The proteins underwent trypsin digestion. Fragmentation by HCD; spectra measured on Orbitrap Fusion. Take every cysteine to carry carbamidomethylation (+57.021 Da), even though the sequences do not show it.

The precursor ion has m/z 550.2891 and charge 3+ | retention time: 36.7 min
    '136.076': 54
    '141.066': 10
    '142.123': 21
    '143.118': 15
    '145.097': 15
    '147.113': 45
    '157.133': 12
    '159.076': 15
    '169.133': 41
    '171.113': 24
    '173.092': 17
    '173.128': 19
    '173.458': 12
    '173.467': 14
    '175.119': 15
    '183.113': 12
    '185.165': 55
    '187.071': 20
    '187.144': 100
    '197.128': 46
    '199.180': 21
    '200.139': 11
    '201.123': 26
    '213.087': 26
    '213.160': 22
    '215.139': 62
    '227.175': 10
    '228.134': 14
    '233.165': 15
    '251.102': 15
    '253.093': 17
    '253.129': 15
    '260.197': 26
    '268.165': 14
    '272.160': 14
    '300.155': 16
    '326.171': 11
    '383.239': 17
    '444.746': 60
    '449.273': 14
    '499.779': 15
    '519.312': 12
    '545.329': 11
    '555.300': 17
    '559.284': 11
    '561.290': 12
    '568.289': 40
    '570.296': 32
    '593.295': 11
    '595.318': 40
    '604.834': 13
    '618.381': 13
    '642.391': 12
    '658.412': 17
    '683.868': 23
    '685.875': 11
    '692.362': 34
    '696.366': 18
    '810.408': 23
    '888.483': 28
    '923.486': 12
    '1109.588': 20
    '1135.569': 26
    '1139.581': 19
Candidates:
1. LTIGEPDLNTPDHVK - 99%
Formula: C72H117N19O25 | Monoisotopic mass: 1647.8468 Da | Bonds covered: 8 of 14
Assignments:
y1	147.113
a2	187.144
b2-18	197.128
b2	215.139
int TIG	272.160
int IGE	300.155
int PDL	326.171
y3	383.239
y10-18^2+	559.284
y10^2+	568.289
y5	595.318
y6	696.366
y7	810.408
y8	923.486
y10	1135.569